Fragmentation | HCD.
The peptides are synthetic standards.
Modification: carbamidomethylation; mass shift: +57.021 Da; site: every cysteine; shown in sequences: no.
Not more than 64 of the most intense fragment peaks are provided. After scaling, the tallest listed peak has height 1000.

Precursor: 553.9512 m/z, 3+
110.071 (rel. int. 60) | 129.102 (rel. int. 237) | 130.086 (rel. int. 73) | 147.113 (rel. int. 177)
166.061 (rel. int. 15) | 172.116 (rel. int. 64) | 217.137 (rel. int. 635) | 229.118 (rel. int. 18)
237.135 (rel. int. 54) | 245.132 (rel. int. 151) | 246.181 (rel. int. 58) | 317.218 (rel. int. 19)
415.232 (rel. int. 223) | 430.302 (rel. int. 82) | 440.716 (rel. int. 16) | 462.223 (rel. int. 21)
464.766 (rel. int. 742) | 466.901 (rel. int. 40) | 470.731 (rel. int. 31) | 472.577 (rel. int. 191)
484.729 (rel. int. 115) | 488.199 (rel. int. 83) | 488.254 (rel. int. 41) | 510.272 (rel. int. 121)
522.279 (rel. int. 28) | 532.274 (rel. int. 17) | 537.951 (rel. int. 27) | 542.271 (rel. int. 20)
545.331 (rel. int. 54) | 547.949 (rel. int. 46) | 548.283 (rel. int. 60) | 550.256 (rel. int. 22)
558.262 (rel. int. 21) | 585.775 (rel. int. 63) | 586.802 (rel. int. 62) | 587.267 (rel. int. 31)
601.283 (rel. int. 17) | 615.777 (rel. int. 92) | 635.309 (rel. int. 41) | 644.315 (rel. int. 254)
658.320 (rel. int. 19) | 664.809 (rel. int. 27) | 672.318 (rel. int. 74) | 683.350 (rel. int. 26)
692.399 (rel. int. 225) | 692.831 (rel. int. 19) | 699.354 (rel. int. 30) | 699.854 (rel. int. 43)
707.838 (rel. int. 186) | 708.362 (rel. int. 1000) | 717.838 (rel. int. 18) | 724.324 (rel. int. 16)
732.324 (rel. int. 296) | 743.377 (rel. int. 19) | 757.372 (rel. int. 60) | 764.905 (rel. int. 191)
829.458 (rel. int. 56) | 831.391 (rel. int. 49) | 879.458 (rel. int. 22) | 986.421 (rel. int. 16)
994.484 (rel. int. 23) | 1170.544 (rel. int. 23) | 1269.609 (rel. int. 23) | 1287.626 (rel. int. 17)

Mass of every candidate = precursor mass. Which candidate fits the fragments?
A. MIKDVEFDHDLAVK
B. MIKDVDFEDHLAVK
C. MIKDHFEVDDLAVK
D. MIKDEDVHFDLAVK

D fits best.

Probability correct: 0.99
Peak labels: {"110.071": "imm H", "129.102": "y1-H2O", "130.086": "y1-NH3", "147.113": "y1", "217.137": "a2", "229.118": "internal-DL", "237.135": "internal-VH", "245.132": "b2", "246.181": "y2", "317.218": "y3", "415.232": "y7++", "430.302": "y4", "464.766": "y8++", "472.577": "y12+++", "484.729": "b8++", "488.199": "internal-KDED", "488.254": "b4", "510.272": "y13+++", "522.279": "y9++", "545.331": "y5", "547.949": "precursor-H2O+++", "548.283": "precursor-H2O+++ isotope", "558.262": "b9++", "586.802": "y10++", "615.777": "b10++", "635.309": "y11-H2O++", "644.315": "y11++", "672.318": "b11++", "692.399": "y6", "699.354": "y12-H2O++", "699.854": "y12-NH3++", "707.838": "b12++", "708.362": "y12++", "732.324": "b6", "757.372": "b13++", "764.905": "y13++", "829.458": "y7", "831.391": "b7", "1269.609": "y11-H2O", "1287.626": "y11"}